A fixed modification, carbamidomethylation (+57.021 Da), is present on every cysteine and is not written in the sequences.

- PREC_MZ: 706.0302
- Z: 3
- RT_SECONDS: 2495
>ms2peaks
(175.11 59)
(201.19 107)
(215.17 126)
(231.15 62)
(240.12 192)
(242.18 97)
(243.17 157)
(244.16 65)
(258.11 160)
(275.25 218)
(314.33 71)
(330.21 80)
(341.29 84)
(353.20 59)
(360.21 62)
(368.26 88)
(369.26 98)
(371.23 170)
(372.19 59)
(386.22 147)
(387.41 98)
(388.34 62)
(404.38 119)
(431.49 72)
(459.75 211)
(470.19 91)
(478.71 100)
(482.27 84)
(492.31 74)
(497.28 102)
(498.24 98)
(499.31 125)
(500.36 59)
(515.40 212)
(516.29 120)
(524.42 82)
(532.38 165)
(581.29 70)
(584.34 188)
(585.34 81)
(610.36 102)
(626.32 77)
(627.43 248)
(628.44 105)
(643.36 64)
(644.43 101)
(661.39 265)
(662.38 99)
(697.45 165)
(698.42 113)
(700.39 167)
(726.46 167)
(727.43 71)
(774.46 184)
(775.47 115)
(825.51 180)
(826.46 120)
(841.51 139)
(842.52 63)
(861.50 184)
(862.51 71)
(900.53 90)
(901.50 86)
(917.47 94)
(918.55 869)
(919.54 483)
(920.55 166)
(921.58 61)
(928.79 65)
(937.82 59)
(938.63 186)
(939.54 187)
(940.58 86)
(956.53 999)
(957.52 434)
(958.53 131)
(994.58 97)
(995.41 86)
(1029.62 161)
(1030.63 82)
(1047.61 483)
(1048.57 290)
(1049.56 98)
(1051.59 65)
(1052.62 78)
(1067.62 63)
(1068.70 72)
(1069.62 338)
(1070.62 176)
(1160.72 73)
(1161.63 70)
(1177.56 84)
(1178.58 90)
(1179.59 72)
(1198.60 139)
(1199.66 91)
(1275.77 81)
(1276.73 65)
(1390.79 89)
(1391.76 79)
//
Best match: unassigned

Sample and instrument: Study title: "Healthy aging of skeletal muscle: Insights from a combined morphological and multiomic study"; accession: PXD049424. The material is from Homo sapiens. Label-free proteomic profiling of healthy human skeletal muscle biopsies from two groups, to describe molecular differences in muscle under physiological conditions. The proteomes of the two groups were compared as part of a combined morphological, transcriptomic and proteomic study. Sample details: material: skeletal muscle biopsy; clinical group: healthy (no neuromuscular disorder); extract: whole tissue protein lysate, tryptic digest. Digestion of the proteins employed trypsin. Acquisition: HCD on Orbitrap Fusion Lumos. Fragments were measured at unit resolution, so match them within 0.5 m/z.